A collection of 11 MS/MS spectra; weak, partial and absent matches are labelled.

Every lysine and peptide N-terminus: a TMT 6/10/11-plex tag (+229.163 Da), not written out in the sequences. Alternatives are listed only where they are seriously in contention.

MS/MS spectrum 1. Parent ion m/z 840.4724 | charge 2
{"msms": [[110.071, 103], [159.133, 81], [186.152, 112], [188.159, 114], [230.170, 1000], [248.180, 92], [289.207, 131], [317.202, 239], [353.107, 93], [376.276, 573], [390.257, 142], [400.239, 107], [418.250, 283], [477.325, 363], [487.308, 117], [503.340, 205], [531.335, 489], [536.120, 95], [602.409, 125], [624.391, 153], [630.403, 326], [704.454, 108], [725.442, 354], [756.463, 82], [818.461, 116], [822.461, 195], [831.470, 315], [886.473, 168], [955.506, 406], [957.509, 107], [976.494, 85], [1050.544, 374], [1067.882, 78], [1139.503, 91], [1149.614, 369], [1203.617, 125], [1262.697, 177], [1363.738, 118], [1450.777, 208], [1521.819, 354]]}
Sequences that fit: {"STLVGH[Oxidation]DTFTK": 0.75, "something unlisted": 0.25}
Annotation:
m/z 230.170: cleaved tag
m/z 376.276: y1
m/z 531.335: b3
m/z 955.506: b7
m/z 1050.544: y7
m/z 1149.614: y8
m/z 477.325: y2
m/z 725.442: y4
m/z 630.403: b4
m/z 831.470: precursor-H2O++
m/z 418.250: b2
m/z 317.202: b1
m/z 503.340: a3
m/z 822.461: b6-H2O
m/z 1262.697: y9
m/z 624.391: y3
m/z 390.257: a2
m/z 289.207: a1
m/z 602.409: a4
m/z 1203.617: b9
m/z 1363.738: y10
m/z 400.239: b2-H2O
m/z 110.071: immonium H
m/z 976.494: y6-NH3

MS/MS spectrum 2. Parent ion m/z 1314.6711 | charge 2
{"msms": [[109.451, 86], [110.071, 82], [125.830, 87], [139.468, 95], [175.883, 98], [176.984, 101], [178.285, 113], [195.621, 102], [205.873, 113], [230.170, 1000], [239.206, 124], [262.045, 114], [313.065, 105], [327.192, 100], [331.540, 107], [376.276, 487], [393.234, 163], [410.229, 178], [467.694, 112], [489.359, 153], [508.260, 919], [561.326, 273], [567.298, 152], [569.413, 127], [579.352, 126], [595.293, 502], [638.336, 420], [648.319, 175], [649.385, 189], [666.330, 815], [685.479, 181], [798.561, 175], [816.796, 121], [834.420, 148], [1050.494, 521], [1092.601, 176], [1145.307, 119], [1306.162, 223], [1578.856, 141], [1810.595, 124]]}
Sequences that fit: {"YDSAPATDGSGTALGWTVAW[Oxidation]K": 0.40, "something unlisted": 0.60}
Annotation:
m/z 230.170: cleaved tag
m/z 508.260: b2
m/z 666.330: b4
m/z 1050.494: b8
m/z 595.293: b3
m/z 376.276: y1
m/z 638.336: a4
m/z 561.326: y2-NH3
m/z 1306.162: precursor-NH3++
m/z 649.385: y3
m/z 1092.601: y7
m/z 648.319: b4-H2O
m/z 393.234: b1
m/z 567.298: a3
m/z 834.420: b6
m/z 1578.856: y13

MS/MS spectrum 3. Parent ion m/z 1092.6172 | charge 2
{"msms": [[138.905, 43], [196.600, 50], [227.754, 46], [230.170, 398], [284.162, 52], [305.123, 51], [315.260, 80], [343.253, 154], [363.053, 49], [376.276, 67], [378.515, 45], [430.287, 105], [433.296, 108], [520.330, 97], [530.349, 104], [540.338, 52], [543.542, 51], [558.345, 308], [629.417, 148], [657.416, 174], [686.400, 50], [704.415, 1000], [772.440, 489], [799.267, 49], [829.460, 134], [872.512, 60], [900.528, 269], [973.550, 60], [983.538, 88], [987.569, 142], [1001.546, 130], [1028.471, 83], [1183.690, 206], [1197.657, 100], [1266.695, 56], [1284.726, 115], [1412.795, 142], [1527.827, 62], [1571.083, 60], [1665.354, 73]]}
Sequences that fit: {"LSQVN[Deamidated]GATPVSPVPSSGK": 0.99}
Mods: deamidation on N5
Calculated monoisotopic mass: 2183.2203 Da
Bonds covered: 14 of 17
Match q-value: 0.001
Annotation:
m/z 704.415: y5
m/z 772.440: b5
m/z 230.170: cleaved tag
m/z 558.345: b3
m/z 900.528: y7
m/z 1183.690: y10
m/z 657.416: b4
m/z 343.253: b1
m/z 629.417: a4
m/z 987.569: y8
m/z 1412.795: y13
m/z 829.460: b6
m/z 1001.546: b8
m/z 1284.726: y11
m/z 433.296: y2
m/z 430.287: b2
m/z 530.349: a3
m/z 520.330: y3
m/z 983.538: b8-H2O
m/z 315.260: a1
m/z 376.276: y1
m/z 1527.827: y14
m/z 973.550: a8
m/z 1266.695: b11-H2O
m/z 540.338: b3-H2O
m/z 284.162: internal-PVS
m/z 686.400: y5-H2O

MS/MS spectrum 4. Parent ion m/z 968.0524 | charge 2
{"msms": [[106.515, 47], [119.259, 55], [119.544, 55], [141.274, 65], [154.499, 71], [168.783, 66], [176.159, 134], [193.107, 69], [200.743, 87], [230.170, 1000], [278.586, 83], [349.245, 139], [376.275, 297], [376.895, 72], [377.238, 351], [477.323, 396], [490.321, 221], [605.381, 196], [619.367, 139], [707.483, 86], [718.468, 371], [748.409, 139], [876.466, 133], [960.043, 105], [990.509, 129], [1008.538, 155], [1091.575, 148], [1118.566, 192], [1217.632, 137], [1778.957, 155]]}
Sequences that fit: {"FLEQ[Deamidated]QNQVLQTK": 0.95}
Mods: deamidation on Q4
Calculated monoisotopic mass: 1934.0879 Da
Bonds covered: 11 of 11
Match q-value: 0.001
Annotation:
m/z 230.170: cleaved tag
m/z 477.323: y2
m/z 718.468: y4
m/z 377.238: b1
m/z 376.275: y1
m/z 490.321: b2
m/z 605.381: y3
m/z 1118.566: b7
m/z 619.367: b3
m/z 349.245: a1
m/z 748.409: b4
m/z 1217.632: b8
m/z 876.466: b5
m/z 990.509: b6

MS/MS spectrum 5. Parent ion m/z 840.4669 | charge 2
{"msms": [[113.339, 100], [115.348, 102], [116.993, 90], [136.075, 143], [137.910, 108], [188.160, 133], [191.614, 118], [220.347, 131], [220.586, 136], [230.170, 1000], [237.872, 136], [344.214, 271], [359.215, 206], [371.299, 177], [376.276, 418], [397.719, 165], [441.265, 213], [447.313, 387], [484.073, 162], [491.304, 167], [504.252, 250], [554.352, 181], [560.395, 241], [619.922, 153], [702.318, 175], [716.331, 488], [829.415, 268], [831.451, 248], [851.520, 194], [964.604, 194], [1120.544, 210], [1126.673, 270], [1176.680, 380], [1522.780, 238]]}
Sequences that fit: no peptide assigned

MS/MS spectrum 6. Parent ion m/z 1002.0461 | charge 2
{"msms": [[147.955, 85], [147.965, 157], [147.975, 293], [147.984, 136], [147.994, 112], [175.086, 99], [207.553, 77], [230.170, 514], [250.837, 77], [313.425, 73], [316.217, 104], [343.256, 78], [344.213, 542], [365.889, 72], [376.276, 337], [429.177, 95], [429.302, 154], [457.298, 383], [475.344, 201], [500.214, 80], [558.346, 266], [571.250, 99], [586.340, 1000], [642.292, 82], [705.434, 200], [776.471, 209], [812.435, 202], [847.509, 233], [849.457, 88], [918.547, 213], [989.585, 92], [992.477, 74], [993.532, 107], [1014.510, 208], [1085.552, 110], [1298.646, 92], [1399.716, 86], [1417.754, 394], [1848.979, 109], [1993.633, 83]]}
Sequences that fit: {"NLEPEW[Oxidation]AAAATEVK": 0.75, "something unlisted": 0.25}
Annotation:
m/z 586.340: b3
m/z 344.213: b1
m/z 230.170: cleaved tag
m/z 1417.754: y11
m/z 457.298: b2
m/z 376.276: y1
m/z 558.346: a3
m/z 847.509: y6
m/z 918.547: y7
m/z 776.471: y5
m/z 1014.510: b6
m/z 812.435: b5
m/z 475.344: y2
m/z 705.434: y4
m/z 429.302: a2
m/z 1085.552: b7
m/z 993.532: precursor-NH3++
m/z 316.217: a1
m/z 571.250: internal-PEW[Oxidation]AA
m/z 429.177: internal-PEW[Oxidation]
m/z 989.585: y8
m/z 1399.716: b11
m/z 642.292: internal-PEW[Oxidation]AAA
m/z 500.214: internal-PEW[Oxidation]A

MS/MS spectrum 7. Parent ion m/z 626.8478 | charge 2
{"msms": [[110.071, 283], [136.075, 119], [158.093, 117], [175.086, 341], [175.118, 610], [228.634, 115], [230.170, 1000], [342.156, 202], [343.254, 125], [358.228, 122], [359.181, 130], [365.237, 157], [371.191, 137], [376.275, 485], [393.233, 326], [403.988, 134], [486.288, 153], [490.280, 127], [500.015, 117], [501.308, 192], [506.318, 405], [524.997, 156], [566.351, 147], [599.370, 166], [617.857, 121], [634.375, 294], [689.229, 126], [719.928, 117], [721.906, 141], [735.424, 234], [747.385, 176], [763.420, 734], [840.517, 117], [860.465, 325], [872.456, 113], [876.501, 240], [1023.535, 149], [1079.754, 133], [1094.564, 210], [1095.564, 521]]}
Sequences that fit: {"YIQELW[Oxidation]R": 0.90}
Mods: oxidation on W6
Calculated monoisotopic mass: 1251.6815 Da
Bonds covered: 6 of 6
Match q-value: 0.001
Annotation:
m/z 230.170: cleaved tag
m/z 763.420: b4
m/z 175.118: y1
m/z 506.318: b2
m/z 393.233: b1
m/z 860.465: y6
m/z 634.375: b3
m/z 876.501: b5
m/z 735.424: a4
m/z 747.385: y5
m/z 365.237: a1
m/z 371.191: internal-IQE
m/z 359.181: y2-H2O
m/z 490.280: y3
m/z 136.075: immonium Y
m/z 158.093: y1-NH3

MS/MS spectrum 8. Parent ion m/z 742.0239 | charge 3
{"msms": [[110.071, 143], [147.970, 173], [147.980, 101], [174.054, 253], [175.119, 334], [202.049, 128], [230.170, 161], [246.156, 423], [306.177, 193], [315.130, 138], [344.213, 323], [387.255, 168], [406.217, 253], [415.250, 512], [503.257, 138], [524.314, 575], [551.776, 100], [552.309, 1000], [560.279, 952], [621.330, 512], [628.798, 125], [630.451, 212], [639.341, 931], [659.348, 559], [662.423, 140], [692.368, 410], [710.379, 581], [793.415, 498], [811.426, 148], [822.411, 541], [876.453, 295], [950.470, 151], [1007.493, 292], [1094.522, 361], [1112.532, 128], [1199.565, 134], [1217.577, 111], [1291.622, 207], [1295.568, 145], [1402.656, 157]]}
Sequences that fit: {"NAHSATTW[Dioxidation]SGQYVGGAEAR": 0.90}
Mods: dioxidation on W8
Calculated monoisotopic mass: 2223.0508 Da
Bonds covered: 15 of 18
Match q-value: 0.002
Annotation:
m/z 552.309: b3
m/z 560.279: y6
m/z 639.341: b4
m/z 710.379: b5
m/z 524.314: a3
m/z 659.348: y7
m/z 822.411: y8
m/z 621.330: b4-H2O
m/z 415.250: b2
m/z 793.415: b6-H2O
m/z 246.156: y2
m/z 692.368: b5-H2O
m/z 1094.522: y11
m/z 175.119: y1
m/z 344.213: b1
m/z 1007.493: y10
m/z 406.217: b6++
m/z 387.255: a2
m/z 230.170: cleaved tag
m/z 1402.656: b11
m/z 950.470: y9
m/z 811.426: b6
m/z 1295.568: y12-NH3
m/z 110.071: immonium H
m/z 315.130: internal-GGAE
m/z 503.257: y5
m/z 1199.565: b9-H2O
m/z 1112.532: b8-H2O
m/z 628.798: b10-H2O++
m/z 1217.577: b9

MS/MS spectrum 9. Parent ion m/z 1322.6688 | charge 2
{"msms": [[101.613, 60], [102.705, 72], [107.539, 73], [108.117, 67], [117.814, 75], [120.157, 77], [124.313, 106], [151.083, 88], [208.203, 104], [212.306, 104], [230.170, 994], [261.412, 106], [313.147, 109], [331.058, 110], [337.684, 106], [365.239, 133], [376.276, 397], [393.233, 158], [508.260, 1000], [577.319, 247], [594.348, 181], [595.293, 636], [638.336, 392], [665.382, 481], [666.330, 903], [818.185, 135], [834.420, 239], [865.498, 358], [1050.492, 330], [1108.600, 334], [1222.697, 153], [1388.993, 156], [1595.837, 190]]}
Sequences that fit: {"YDSAPATDGSGTALGWTVAW[Dioxidation]K": 0.90}
Mods: dioxidation on W20
Calculated monoisotopic mass: 2643.3222 Da
Bonds covered: 11 of 20
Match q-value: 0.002
Annotation:
m/z 508.260: b2
m/z 230.170: cleaved tag
m/z 666.330: b4
m/z 595.293: b3
m/z 665.382: y3
m/z 376.276: y1
m/z 638.336: a4
m/z 865.498: y5
m/z 1108.600: y7
m/z 1050.492: b8
m/z 577.319: y2-NH3
m/z 834.420: b6
m/z 594.348: y2
m/z 393.233: b1
m/z 365.239: a1

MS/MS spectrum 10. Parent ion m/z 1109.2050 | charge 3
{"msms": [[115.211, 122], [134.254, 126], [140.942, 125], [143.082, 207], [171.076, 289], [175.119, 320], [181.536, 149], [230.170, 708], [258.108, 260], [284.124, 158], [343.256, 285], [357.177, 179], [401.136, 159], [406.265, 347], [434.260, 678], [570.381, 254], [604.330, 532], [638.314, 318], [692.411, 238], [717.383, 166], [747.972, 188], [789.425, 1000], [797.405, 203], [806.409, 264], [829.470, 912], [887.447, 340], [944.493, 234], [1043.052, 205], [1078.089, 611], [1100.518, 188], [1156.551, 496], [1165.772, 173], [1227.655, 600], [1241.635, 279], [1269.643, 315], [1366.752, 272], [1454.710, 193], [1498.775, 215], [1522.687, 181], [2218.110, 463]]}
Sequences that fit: {"GFP[Oxidation]GP[Oxidation]P[Oxidation]GPDGLP[Oxidation]GSMGP[Oxidation]P[Oxidation]GTPSVDHGFLVTR": 0.25, "GFP[Oxidation]GP[Oxidation]P[Oxidation]GPDGLP[Oxidation]GSM[Oxidation]GPP[Oxidation]GTPSVDHGFLVTR": 0.10, "something unlisted": 0.65}
These differ only in where the modification sits.
Annotation, taking the likeliest candidate:
m/z 829.470: y7
m/z 230.170: cleaved tag
m/z 434.260: b2
m/z 1227.655: y11
m/z 604.330: b4
m/z 1156.551: b10
m/z 406.265: a2
m/z 887.447: b7
m/z 175.119: y1
m/z 1269.643: b11
m/z 171.076: internal-P[Oxidation]G
m/z 1241.635: a11
m/z 806.409: y15++
m/z 258.108: internal-P[Oxidation]GS
m/z 692.411: y6
m/z 944.493: y8
m/z 1498.775: y14
m/z 143.082: internal-P[Oxidation]G-CO
m/z 797.405: y15-H2O++
m/z 717.383: b5
m/z 284.124: internal-P[Oxidation]GP[Oxidation]

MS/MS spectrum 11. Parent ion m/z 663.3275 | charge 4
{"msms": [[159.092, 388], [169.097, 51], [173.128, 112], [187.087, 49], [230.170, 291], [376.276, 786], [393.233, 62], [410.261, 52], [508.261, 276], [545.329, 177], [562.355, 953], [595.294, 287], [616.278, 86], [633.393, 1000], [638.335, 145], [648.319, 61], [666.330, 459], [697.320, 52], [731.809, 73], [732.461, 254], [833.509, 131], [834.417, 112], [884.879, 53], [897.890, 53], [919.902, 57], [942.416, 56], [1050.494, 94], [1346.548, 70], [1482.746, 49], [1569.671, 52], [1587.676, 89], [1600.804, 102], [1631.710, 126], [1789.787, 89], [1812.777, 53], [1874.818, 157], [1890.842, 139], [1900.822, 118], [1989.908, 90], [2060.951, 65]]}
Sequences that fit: not identified

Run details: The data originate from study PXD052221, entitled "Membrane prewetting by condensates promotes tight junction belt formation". Sample from Canis lupus familiaris. Digestion protease: trypsin. Measurements were performed with Orbitrap Fusion Lumos as the instrument.